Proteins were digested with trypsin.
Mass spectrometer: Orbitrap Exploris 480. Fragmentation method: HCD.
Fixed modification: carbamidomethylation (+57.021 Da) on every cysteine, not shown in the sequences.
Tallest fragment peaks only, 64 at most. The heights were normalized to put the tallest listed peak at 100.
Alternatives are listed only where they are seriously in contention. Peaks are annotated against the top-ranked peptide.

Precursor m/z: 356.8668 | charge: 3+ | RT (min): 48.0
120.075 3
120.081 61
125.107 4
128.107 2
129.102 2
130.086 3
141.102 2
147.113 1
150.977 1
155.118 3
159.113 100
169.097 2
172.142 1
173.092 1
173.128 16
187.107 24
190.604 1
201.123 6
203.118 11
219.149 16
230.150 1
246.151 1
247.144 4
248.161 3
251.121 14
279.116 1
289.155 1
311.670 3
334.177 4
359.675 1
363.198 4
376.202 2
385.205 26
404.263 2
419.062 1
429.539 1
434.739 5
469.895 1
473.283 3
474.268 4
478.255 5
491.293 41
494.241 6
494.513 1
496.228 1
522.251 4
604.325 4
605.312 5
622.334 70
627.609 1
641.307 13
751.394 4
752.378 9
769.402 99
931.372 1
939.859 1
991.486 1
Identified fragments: 147.113 y(1), 248.161 y(2), 404.263 y(3), 491.293 y(4), 246.151 y(4)++, 622.334 y(5), 311.670 y(5)++, 769.402 y(6), 385.205 y(6)++, 434.739 y(7)++, 478.255 y(8)++, 201.123 b(2), 129.102 y(1)-H2O, 130.086 y(1)-NH3, 230.150 y(2)-H2O, 473.283 y(4)-H2O, 474.268 y(4)-NH3, 604.325 y(5)-H2O, 605.312 y(5)-NH3, 751.394 y(6)-H2O, 752.378 y(6)-NH3, 376.202 y(6)-H2O++, 173.128 a(2), 159.113 int SV-CO, 169.097 int SV-H2O, 187.107 int SV, 219.149 int VF-CO, 247.144 int VF, 251.121 int FM-CO, 279.116 int FM, 334.177 int SVF, 522.251 int FMSR, 120.081 imm. F
Candidate: LSVFMSRTK [99%]
PTMs: none | Elemental formula: C47H81N13O13S | Precursor mass error: -1.1 ppm | Share of listed intensity explained: 89% | Cleavages seen: 8 of 8 | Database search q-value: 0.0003 | Observed mass: 1067.579 Da | Cleavage: one end was not made by the enzyme